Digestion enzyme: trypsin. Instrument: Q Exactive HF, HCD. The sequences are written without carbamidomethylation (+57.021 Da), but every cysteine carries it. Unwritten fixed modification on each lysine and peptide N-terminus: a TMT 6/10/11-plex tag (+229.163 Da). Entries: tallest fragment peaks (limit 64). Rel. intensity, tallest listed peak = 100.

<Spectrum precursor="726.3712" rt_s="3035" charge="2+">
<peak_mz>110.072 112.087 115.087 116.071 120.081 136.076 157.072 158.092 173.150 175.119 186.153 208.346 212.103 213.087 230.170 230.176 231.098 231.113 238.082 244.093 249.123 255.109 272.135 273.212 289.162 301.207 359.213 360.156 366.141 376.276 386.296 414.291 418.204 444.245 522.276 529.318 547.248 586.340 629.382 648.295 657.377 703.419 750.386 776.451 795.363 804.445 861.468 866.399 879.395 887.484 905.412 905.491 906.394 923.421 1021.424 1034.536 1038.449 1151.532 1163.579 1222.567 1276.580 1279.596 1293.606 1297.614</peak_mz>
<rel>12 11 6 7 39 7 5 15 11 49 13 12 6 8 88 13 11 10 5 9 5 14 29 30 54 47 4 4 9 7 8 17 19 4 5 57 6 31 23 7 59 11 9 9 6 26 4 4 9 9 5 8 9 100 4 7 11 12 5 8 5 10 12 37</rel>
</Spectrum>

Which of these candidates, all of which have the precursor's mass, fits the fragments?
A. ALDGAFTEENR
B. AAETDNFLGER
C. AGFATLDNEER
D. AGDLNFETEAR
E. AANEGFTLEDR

Result: A, ALDGAFTEENR. Matched ions (b and y): 19 for A, 3 for B, 5 for C, 5 for D and 3 for E.

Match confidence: firm, 99%
Ion assignments: y1 175.119; y2 289.162; y3 418.204; y4 547.248; y5 648.295; y6 795.363; y7 866.399; y8 923.421; y9 1038.449; y10 1151.532; b1 301.207; b2 414.291; b3 529.318; b4 586.340; b5 657.377; b6 804.445; b7 905.491; b8 1034.536; b9 1163.579; y1-NH3 158.092; y2-NH3 272.135; y8-H2O 905.412; y8-NH3 906.394; y9-NH3 1021.424; b7-H2O 887.484; a1 273.212; a2 386.296; a5 629.382; a6 776.451; int TE-H2O 213.087; int TE 231.098; int FT-H2O 231.113; int EN 244.093; int FT 249.123; immonium R-NH3 112.087; immonium F 120.081; cleaved tag 230.170